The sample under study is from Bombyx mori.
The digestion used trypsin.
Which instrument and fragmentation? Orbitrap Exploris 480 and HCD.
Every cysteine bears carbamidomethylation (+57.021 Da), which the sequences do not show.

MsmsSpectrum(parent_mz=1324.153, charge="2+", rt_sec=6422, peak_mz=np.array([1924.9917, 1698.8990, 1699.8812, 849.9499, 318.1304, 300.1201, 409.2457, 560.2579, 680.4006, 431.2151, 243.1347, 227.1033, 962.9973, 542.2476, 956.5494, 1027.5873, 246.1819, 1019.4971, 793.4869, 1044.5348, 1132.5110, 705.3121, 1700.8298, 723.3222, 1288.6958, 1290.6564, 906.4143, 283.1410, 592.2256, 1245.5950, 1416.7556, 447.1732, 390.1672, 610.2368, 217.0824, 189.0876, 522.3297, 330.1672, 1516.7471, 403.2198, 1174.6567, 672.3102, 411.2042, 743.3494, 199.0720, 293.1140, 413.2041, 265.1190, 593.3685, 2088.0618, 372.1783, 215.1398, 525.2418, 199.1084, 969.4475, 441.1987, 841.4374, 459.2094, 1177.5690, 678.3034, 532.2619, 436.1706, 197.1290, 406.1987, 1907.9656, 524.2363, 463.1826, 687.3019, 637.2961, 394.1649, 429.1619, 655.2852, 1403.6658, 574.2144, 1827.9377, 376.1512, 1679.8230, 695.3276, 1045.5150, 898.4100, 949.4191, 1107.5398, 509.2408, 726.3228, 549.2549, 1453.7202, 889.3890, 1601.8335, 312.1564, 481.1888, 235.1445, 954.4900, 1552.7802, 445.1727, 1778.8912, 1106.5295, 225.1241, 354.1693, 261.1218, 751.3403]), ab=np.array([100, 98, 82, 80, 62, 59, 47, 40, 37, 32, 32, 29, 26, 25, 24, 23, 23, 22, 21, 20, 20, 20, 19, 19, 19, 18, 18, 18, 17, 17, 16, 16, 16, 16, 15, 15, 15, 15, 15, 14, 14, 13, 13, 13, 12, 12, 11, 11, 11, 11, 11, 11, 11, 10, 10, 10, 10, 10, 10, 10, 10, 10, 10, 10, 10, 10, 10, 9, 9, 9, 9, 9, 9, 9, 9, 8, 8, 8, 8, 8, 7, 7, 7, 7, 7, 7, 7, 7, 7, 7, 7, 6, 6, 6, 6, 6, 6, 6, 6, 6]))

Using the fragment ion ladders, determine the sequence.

With a charge of 2+, the precursor at m/z 1324.153 amounts to 2646.291 Da as a neutral molecule.

y ladder, read from the C-terminal end, beginning with water plus a proton (19.018):
y2 246.1819: +227.1641 = a gap (could be K + V, in either order)
y3 409.2457: +163.0638 = Y
y4 522.3297: +113.0840 = L/I
y5 593.3685: +71.0388 = A
y6 680.4006: +87.0321 = S
y7 793.4869: +113.0863 = L/I
y8 956.5494: +163.0625 = Y
y9 1027.5873: +71.0379 = A
y10 1174.6567: +147.0694 = F
y11 1288.6958: +114.0391 = N
y12 1416.7556: +128.0598 = Q
y14 1601.8335: +185.0779 = a gap (could be A + N, or G + Q, in either order)
y15 1698.8990: +97.0655 = P
y16 1827.9377: +129.0387 = E
y17 1924.9917: +97.0540 = P
y18 2088.0618: +163.0701 = Y
The whole peptide (MH+) lies 559.24 above the last y ion, matching a gap that this step does not resolve

b ions in order from the N-terminus, measured from a proton (1.007):
b2 189.0876: +188.0803 = a gap (could be G + M, or S + T, in either order)
b3 318.1304: +129.0428 = E
b4 431.2151: +113.0847 = L/I
b5 560.2579: +129.0428 = E
b6 723.3222: +163.0643 = Y
b8 949.4191: +226.0969 = a gap (could be E + P, in either order)

These steps get as far as [188.0803]ELEYPEP[185.0779]QNFAYLSALY[227.1641], leaving the gaps open. L is written for L/I.

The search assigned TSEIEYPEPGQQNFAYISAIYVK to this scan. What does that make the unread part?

The gap of 188.0803 is TS, calculated 188.080.
The gap of 185.0779 is GQ, calculated 185.080.
The gap of 227.1641 is VK, calculated 227.163.
The peptide's calculated mass is 2646.285 Da.

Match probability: 99%
Peak labels:
- 189.0876: b2
- 199.0720: SE-H2O internal
- 199.1084: PE-CO internal
- 215.1398: EI-CO internal
- 217.0824: SE internal
- 225.1241: EI-H2O internal
- 227.1033: PE internal
- 243.1347: EI internal
- 246.1819: y2
- 265.1190: EY-CO internal
- 283.1410: PGQ internal
- 293.1140: EY internal
- 300.1201: b3-H2O
- 312.1564: SEI-H2O internal
- 318.1304: b3
- 330.1672: SEI internal
- 354.1693: EIE-H2O internal
- 372.1783: EIE internal
- 390.1672: EYP internal
- 403.2198: a4
- 406.1987: IEY internal
- 409.2457: y3
- 413.2041: b4-H2O
- 431.2151: b4
- 459.2094: SEIE internal
- 509.2408: PEPGQ internal
- 522.3297: y4
- 525.2418: PGQQN internal
- 532.2619: a5
- 542.2476: b5-H2O
- 560.2579: b5
- 593.3685: y5
- 637.2961: PEPGQQ internal
- 672.3102: PGQQNF internal
- 680.4006: y6
- 695.3276: a6
- 705.3121: b6-H2O
- 723.3222: b6
- 793.4869: y7
- 841.4374: y15-NH3++
- 849.9499: y15++
- 949.4191: b8
- 954.4900: y17-NH3++
- 956.5494: y8
- 962.9973: y17++
- 1027.5873: y9
- 1044.5348: y18++
- 1174.6567: y10
- 1288.6958: y11
- 1416.7556: y12
- 1601.8335: y14
- 1698.8990: y15
- 1827.9377: y16
- 1907.9656: y17-NH3
- 1924.9917: y17
- 2088.0618: y18